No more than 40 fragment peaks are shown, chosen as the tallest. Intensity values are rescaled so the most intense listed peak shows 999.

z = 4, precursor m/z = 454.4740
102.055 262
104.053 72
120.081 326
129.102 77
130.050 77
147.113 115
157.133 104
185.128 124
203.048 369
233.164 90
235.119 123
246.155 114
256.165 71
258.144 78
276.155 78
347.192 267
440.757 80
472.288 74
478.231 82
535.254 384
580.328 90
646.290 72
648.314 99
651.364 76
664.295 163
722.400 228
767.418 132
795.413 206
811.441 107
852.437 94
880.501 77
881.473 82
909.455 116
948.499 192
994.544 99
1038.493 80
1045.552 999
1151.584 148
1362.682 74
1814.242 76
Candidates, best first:
- RKTDFFIGGEEGMAEK - 0.90
Chemical formula: C79H123N21O26S
Mass error: +0.0 ppm
Explained intensity: 43%
Bonds covered: 7 of 15
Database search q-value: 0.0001
Protein match: Nuclear migration protein nudC (NUDC, Q9Y266)
Position in protein: 38-53
Protein's organism: Homo sapiens
Precursor neutral mass: 1813.867 Da
Order not fixed by the main ion series: R1-F6, I7-E10
Interpreted peaks: [(535.254, "y5"), (120.081, "Imm-F"), (347.192, "y3"), (102.055, "Imm-E"), (795.413, "b6"), (948.499, "b8-NH3"), (664.295, "y6"), (1151.584, "b10"), (767.418, "a6"), (147.113, "y1"), (478.231, "y4"), (276.155, "y2"), (258.144, "y2-H2O"), (129.102, "y1-H2O"), (104.053, "Imm-M"), (646.290, "y6-H2O")]

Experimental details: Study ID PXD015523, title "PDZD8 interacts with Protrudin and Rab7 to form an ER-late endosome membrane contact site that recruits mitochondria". Species sampled: Homo sapiens. The sample: strain: HCT116; material: cells; treatment: DSP crosslinking; extract: immunoprecipitation, on-bead tryptic digest. Proteolysis was carried out with trypsin. Measurements were performed with Q Exactive Plus as the instrument. Note that fragments of known charge are reported as if singly charged.